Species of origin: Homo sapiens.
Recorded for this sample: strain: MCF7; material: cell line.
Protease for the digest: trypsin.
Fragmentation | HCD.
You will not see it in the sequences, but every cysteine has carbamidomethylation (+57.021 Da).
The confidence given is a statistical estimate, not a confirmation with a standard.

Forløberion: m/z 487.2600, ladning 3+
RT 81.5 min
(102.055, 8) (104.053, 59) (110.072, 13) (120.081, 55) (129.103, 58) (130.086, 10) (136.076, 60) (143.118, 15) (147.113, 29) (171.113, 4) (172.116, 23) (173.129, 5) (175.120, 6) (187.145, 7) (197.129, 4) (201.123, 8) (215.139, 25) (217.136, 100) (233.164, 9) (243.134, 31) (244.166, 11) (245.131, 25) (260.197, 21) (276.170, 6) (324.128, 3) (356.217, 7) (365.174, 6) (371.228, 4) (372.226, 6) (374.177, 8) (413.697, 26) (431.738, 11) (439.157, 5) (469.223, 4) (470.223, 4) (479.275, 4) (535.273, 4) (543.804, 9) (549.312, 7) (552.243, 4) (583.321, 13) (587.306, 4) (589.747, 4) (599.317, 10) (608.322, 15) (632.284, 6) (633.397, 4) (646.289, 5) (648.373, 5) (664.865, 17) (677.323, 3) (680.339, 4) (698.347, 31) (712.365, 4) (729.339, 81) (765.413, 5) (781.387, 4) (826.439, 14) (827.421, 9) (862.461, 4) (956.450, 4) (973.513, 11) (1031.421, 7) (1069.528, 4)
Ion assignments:
147.113 → y1
260.197 → y2
583.321 → y5
698.347 → y6
826.439 → y7
973.513 → y8
543.804 → y9²⁺
608.322 → y10²⁺
664.865 → y11²⁺
245.131 → b2
374.177 → b3
129.103 → y1-H2O
130.086 → y1-NH3
371.228 → y3-H2O
680.339 → y6-H2O
599.317 → y10-H2O²⁺
217.136 → a2
215.139 → internal-LE-CO
243.134 → internal-LE
276.170 → internal-FK
324.128 → internal-GHE
356.217 → internal-LEL
439.157 → internal-N(+0.98)GHE
102.055 → imm(E)
104.053 → imm(M)
110.072 → imm(H)
120.081 → imm(F)
ID: MLELFKN(+0.98)GHEIK
Reliability: 99%
Modified residues: deamidation on N7; Precursor mass error: +2.8 ppm; Bonds covered: 9 of 11; Taxon: Homo sapiens; Measured neutral mass: 1458.758 Da